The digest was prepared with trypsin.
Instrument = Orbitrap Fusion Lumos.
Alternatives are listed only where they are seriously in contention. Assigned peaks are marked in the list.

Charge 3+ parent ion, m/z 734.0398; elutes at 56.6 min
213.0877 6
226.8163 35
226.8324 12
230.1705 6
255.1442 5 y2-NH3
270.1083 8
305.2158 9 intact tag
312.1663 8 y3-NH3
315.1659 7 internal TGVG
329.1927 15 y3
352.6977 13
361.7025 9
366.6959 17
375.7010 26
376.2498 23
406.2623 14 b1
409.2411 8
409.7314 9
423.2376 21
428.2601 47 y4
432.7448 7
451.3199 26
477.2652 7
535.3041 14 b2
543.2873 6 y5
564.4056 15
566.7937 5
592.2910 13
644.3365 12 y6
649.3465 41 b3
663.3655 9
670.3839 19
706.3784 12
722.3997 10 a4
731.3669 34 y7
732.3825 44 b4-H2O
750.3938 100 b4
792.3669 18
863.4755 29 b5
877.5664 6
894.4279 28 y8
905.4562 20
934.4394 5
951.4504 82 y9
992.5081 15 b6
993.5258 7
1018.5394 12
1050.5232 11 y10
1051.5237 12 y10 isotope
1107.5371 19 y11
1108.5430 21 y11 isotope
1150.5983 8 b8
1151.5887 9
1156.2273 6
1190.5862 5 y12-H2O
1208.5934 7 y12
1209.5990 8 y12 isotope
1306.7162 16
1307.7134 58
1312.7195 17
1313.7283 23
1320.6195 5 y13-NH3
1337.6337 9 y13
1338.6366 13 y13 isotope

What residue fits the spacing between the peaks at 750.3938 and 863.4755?
The observed gap, 113.0817, agrees with the residue mass of leucine or isoleucine (L/I), 113.0841.

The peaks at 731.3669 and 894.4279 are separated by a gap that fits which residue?
Here the gap is 163.0610, a match for tyrosine (Y) with its residue mass of 163.0633.

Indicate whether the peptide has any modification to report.
Affirmative: a TMTpro tag on the N-terminus.

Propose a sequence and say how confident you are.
{"[TMTpro]-TENTIETGVGYSTDVGPR": "confident"}
Further peaks fit a co-eluting peptide: [TMTpro]-GDDEAILK[TMTpro] (2+, m/z 734.93): y1 (451.3199); b2 (477.2652); y2 (564.4056); b3 (592.2910); b5 (792.3669); y5 (877.5664); b6 (905.4562); b7 (1018.5394)